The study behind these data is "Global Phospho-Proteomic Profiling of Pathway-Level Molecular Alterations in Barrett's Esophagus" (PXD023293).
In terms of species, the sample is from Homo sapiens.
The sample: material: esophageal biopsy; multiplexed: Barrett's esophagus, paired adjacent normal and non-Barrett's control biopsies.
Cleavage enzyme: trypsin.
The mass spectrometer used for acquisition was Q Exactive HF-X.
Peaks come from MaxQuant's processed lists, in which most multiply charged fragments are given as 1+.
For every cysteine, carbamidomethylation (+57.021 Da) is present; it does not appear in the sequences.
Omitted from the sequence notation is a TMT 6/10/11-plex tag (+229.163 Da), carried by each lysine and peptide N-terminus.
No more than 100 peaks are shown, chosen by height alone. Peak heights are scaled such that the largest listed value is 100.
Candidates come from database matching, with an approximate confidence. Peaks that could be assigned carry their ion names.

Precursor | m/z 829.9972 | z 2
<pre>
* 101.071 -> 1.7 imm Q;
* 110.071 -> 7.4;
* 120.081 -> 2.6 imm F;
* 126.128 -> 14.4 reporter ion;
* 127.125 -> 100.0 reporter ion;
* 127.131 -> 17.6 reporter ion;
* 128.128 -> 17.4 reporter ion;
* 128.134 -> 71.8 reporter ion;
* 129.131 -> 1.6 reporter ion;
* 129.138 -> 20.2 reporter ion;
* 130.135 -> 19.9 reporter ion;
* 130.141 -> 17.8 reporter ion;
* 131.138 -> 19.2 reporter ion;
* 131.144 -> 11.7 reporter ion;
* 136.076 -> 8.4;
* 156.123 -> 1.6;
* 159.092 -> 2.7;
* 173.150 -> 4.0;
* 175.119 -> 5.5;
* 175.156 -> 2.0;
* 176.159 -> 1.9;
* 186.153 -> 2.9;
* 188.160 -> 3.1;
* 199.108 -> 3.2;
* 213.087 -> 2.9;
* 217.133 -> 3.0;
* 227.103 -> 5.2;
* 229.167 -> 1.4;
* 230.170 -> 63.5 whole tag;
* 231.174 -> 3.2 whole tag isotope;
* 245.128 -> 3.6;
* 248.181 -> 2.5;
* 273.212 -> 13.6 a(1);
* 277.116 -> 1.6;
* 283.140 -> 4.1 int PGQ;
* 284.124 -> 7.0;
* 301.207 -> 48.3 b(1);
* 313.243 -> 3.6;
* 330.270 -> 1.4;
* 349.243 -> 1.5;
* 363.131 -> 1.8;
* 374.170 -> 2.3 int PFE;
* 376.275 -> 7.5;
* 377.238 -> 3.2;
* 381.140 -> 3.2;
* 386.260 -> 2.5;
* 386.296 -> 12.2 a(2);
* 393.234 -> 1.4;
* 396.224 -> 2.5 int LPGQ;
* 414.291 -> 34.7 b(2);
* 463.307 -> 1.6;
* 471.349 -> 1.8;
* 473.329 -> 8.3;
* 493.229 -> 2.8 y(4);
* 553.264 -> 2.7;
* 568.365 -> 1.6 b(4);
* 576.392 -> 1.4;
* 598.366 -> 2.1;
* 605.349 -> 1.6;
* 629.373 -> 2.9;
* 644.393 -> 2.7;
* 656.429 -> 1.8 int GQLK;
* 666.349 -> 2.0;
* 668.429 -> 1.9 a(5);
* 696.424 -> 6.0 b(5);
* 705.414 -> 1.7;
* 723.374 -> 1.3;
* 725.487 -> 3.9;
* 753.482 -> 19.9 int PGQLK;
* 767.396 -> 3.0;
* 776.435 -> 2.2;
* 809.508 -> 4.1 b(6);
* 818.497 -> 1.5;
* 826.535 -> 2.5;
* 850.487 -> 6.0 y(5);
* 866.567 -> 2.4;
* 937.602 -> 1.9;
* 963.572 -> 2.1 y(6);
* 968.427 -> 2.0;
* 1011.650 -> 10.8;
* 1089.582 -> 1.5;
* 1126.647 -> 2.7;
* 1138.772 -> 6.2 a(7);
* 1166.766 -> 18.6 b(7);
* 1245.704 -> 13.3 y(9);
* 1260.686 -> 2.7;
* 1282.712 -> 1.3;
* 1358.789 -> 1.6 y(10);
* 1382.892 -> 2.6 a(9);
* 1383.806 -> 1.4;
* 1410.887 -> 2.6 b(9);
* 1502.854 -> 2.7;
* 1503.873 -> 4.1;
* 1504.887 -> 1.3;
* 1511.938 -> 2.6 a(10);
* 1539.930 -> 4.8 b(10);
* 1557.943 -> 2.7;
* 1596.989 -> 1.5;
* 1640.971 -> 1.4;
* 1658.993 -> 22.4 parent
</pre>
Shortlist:
- ALPGQLKPFET - 99%
Error: -0.6 ppm
Bond coverage: 8 of 10
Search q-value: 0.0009
Cleavage: one end was not made by the enzyme
Order not shown by the fragments: P3-G4, P8-F9